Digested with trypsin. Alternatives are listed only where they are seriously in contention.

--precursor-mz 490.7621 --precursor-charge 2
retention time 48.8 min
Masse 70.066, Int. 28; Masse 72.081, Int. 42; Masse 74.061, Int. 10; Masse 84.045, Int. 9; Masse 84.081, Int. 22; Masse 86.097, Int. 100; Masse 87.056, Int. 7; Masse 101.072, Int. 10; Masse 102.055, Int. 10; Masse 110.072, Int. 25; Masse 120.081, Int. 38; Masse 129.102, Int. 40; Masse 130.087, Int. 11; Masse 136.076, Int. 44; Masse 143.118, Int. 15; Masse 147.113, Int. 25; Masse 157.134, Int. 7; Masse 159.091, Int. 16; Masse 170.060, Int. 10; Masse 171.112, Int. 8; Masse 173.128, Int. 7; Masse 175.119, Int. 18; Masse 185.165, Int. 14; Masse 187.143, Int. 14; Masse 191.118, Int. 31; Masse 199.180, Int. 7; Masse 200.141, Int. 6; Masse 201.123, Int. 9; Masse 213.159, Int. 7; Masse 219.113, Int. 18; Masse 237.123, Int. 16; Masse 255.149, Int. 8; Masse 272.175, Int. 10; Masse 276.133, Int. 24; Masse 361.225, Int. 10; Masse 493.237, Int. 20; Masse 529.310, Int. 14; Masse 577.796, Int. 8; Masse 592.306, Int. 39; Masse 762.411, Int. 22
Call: AFGIVSSSGR
How sure: 0.99
Mods: none; Calculated mass: 979.5087 Da; Intensity explained: 51%; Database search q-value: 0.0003; Order not fixed by the main ion series: A1-F2, S6-G9
Identified fragments: 86.097: imm. L/I; 72.081: imm. V; 592.306: y6; 120.081: imm. F; 191.118: a2; 276.133: b3; 762.411: y8; 493.237: y5; 175.119: y1; 219.113: b2; 143.118: internal GI-CO; 185.165: internal IV-CO; 171.112: internal GI; 213.159: internal IV